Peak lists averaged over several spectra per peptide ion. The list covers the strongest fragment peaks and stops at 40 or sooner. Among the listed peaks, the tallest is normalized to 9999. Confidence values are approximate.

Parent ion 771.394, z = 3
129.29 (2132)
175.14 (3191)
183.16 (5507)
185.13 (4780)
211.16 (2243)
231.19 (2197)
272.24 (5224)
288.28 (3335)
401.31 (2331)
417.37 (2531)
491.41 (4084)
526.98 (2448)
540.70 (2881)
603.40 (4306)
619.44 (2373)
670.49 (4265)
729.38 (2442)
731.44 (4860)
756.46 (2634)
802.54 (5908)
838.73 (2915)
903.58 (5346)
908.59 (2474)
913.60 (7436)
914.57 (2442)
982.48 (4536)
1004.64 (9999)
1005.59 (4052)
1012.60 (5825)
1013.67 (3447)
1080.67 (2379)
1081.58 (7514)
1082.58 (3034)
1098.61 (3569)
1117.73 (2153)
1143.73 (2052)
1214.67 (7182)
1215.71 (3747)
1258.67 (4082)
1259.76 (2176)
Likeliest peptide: QFFVDHPGAVPITTAQGEELR
Confidence: very high
Also possible: -
Molecular formula: C104H158N28O32; Theoretical neutral mass: 2311.1597 Da; Matched intensity: 48%; Bond coverage: 11 of 20; Stretches of unproven order: Q1-D5, H6-V10, G17-E18
What each peak is:
129.29 (2132) <unknown>
175.14 (3191) <y1>
183.16 (5507) <unknown>
185.13 (4780) <unknown>
211.16 (2243) <unknown>
231.19 (2197) <unknown>
272.24 (5224) <unknown>
288.28 (3335) <y2>
401.31 (2331) <unknown>
417.37 (2531) <y3>
491.41 (4084) <unknown>
526.98 (2448) <unknown>
540.70 (2881) <b10-H2O²⁺>
603.40 (4306) <y5>
619.44 (2373) <b5-H2O>
670.49 (4265) <unknown>
729.38 (2442) <unknown>
731.44 (4860) <y6>
756.46 (2634) <unknown>
802.54 (5908) <y7>
838.73 (2915) <y16²⁺>
903.58 (5346) <y8>
908.59 (2474) <unknown>
913.60 (7436) <unknown>
914.57 (2442) <unknown>
982.48 (4536) <b9-NH3>
1004.64 (9999) <y9>
1005.59 (4052) <y9 iso1>
1012.60 (5825) <unknown>
1013.67 (3447) <unknown>
1080.67 (2379) <b10-H2O>
1081.58 (7514) <unknown>
1082.58 (3034) <unknown>
1098.61 (3569) <b10>
1117.73 (2153) <y10>
1143.73 (2052) <unknown>
1214.67 (7182) <y11>
1215.71 (3747) <y11 iso1>
1258.67 (4082) <unknown>
1259.76 (2176) <unknown>

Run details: Sampled organism(s): Zea mays. Fragmented by HCD. Fragment tolerance: 0.5 m/z.